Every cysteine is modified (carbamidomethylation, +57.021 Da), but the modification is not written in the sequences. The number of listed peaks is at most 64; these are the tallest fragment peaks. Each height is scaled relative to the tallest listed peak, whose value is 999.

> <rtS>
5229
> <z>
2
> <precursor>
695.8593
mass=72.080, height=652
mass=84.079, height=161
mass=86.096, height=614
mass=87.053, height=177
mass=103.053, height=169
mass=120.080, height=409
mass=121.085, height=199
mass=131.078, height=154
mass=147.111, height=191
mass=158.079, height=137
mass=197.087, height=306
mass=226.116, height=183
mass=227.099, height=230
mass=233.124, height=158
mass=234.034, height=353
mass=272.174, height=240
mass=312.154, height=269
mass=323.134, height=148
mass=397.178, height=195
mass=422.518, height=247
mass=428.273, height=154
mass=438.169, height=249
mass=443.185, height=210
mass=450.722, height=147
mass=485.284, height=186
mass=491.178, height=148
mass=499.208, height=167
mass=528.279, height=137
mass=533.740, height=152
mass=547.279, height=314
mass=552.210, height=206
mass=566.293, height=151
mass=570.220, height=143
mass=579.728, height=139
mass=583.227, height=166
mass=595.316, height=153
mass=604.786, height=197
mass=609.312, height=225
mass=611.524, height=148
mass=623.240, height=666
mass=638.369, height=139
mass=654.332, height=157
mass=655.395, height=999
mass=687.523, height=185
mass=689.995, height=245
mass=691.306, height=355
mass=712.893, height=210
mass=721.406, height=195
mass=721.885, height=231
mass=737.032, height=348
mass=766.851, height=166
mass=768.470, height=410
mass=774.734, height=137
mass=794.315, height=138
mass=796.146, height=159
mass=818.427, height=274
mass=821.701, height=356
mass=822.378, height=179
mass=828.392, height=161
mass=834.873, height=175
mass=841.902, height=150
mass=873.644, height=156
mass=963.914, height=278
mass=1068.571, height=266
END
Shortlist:
#1 [Formyl]-FFDNAIGINVPR 90%
Elemental formula: C64H95N17O18
Calculated mass: 1389.7041 Da
Mass error: -0.0 ppm
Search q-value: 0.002
From protein: UTP--glucose-1-phosphate uridylyltransferase (L484_007784, W9S3E1)
Observed mass: 1389.704 Da
Labelled peaks: 72.080: immonium V | 86.096: immonium L/I | 120.080: immonium F | 272.174: y2 | 323.134: b2 | 438.169: b3 | 485.284: y4 | 552.210: b4 | 623.240: b5 | 638.369: y6-17 | 655.395: y6 | 768.470: y7 | 1068.571: y10

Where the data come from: The material is from Morus alba. Conditions of this sample: material: suspension culture cells; extract: total protein, phenol extraction, tryptic digest. Proteolytic enzyme: trypsin. The spectra come from 6550 iFunnel Q-TOF LC/MS, and fragmentation was by CID.